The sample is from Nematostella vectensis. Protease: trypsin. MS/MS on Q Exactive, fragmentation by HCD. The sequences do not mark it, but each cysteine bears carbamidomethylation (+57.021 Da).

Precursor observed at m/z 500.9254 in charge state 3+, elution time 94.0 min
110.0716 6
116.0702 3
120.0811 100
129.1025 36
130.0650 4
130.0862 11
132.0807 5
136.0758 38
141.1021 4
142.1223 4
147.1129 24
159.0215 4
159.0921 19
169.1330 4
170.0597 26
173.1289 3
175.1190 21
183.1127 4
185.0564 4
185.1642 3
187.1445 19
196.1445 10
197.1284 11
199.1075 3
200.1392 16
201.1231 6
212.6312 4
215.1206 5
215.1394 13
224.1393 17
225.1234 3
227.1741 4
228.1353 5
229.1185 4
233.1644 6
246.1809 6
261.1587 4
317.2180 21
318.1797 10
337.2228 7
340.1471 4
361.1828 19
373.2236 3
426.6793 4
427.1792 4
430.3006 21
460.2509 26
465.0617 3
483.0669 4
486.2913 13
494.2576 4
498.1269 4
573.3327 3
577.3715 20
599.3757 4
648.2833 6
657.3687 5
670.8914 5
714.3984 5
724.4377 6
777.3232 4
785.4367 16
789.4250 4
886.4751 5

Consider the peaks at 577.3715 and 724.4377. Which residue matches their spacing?
Subtraction gives 147.0662, which matches the residue mass of phenylalanine (F) (147.0684).

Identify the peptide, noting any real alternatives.
KIMCDEFFIGLK
Match confidence: near certain
Next best: none found

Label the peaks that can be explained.
Imm-F (120.0811); y1-18 (129.1025); y1 (147.1129); y3 (317.2180); y4 (430.3006); y5 (577.3715); y1-17 (130.0862); internal-FIG (318.1797); y6 (724.4377); b5 (648.2833); b6 (777.3232); b3 (373.2236)

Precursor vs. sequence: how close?
From the calculated m/z, 500.9245, an error of +1.8 ppm follows.

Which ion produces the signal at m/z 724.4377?
Ion y6 is the peak at m/z 724.4377: the last 6 residues (FFIGLK), charge 1+.

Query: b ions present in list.
b3, b5 and b6.

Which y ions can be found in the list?
y1, y3, y4, y5 and y6.